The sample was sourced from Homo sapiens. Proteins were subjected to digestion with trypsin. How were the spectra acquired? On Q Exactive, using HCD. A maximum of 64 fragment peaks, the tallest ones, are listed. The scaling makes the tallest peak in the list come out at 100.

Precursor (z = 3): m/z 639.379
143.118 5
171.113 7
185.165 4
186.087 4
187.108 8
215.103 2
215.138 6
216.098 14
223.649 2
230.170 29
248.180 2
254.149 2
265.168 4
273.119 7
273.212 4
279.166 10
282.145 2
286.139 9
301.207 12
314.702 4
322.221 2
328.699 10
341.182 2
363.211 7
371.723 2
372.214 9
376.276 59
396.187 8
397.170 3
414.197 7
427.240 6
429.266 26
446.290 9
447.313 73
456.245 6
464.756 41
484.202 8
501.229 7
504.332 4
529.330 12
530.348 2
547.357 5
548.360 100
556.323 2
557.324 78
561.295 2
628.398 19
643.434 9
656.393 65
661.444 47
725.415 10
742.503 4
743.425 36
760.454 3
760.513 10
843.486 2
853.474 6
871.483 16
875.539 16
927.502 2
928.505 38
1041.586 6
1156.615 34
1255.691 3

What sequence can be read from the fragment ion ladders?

The precursor's neutral mass is 1915.115 Da, given m/z 639.379 and charge 3+.

y ladder as read from the C-terminus, with water plus a proton (19.018) as the base:
y1 376.276: +357.258 = K(+229.16)
y2 447.313: +71.037 = A
y3 548.360: +101.047 = T
y4 661.444: +113.084 = L/I
y5 760.513: +99.069 = V
y6 875.539: +115.026 = D
Step from the final y ion to the whole peptide (MH+): 1040.58 = residues left unassigned

The b-ion series, read from the N-terminus, with a start of 1.007 (one proton):
b1 301.207: +300.200 = A with the terminal +229.16
b2 429.266: +128.059 = Q
b3 557.324: +128.058 = Q
b4 656.393: +99.069 = V
b5 743.425: +87.032 = S
b6 871.483: +128.058 = Q
b7 928.505: +57.022 = G
b8 1041.586: +113.081 = L/I
b9 1156.615: +115.029 = D
b10 1255.691: +99.076 = V

The peptide comes out as [TMT6plex]-AQQVSQGLDVLTAK[TMT6plex], calculated mass 1915.114 Da. These steps cannot tell L from I.

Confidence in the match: firm
Assignments: 548.360 -> y3 | 557.324 -> b3 | 447.313 -> y2 | 656.393 -> b4 | 376.276 -> y1 | 661.444 -> y4 | 928.505 -> b7 | 743.425 -> b5 | 1156.615 -> b9 | 230.170 -> intact tag | 429.266 -> b2 | 628.398 -> a4 | 875.539 -> y6 | 871.483 -> b6 | 216.098 -> internal SQ | 529.330 -> a3 | 301.207 -> b1 | 725.415 -> b5-H2O | 760.513 -> y5 | 643.434 -> y4-H2O | 286.139 -> internal GLD | 187.108 -> internal VS | 273.119 -> internal SQG | 414.197 -> internal QGLD | 171.113 -> internal GL | 1041.586 -> b8 | 215.138 -> internal LT | 853.474 -> b6-H2O | 143.118 -> internal GL-CO | 186.087 -> internal QG | 742.503 -> y5-H2O | 273.212 -> a1 | 1255.691 -> b10 | 843.486 -> a6 | 530.348 -> y3-H2O | 215.103 -> internal DV | 322.221 -> y4-H2O++